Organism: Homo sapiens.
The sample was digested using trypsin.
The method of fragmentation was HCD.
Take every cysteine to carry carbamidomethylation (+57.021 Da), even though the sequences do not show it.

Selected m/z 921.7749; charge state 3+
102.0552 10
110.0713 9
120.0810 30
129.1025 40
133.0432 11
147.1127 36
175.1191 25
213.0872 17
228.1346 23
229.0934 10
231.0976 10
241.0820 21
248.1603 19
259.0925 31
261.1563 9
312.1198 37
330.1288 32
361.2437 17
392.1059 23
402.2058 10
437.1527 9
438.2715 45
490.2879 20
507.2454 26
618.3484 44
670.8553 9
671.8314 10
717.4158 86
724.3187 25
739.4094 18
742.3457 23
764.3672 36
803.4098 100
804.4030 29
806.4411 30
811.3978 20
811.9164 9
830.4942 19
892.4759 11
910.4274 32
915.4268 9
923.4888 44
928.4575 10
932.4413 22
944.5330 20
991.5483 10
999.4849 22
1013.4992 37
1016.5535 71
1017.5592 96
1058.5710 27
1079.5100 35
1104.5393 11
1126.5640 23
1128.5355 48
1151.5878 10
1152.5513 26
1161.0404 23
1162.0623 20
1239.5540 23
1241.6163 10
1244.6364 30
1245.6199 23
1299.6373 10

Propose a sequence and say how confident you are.
EEALNNAFKGDDNTGENNIVQELTK
ID confidence: firm

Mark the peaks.
147.1127 [y1]; 248.1603 [y2]; 361.2437 [y3]; 490.2879 [y4]; 618.3484 [y5]; 717.4158 [y6]; 830.4942 [y7]; 944.5330 [y8]; 1058.5710 [y9]; 1244.6364 [y11]; 1161.0404 [y21^2]; 259.0925 [b2]; 330.1288 [b3]; 742.3457 [b7]; 129.1025 [y1-18]; 1152.5513 [y21-17^2]; 241.0820 [b2-18]; 312.1198 [b3-18]; 724.3187 [b7-18]; 999.4849 [b9-18]; 102.0552 [a1]; 231.0976 [a2]; 120.0810 [imm F]

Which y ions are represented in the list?
y1, y2, y3, y4, y5, y6, y7, y8, y9, y11 and y21.

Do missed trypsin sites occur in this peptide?
The chain stayed uncut after K9, which makes 1.

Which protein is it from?
Arf-GAP with SH3 domain, ANK repeat and PH domain-containing protein 2 (ASAP2, O43150), residues 397 to 421.

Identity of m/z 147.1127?
m/z 147.1127 represents y1, namely the last residue (K), charge 1+.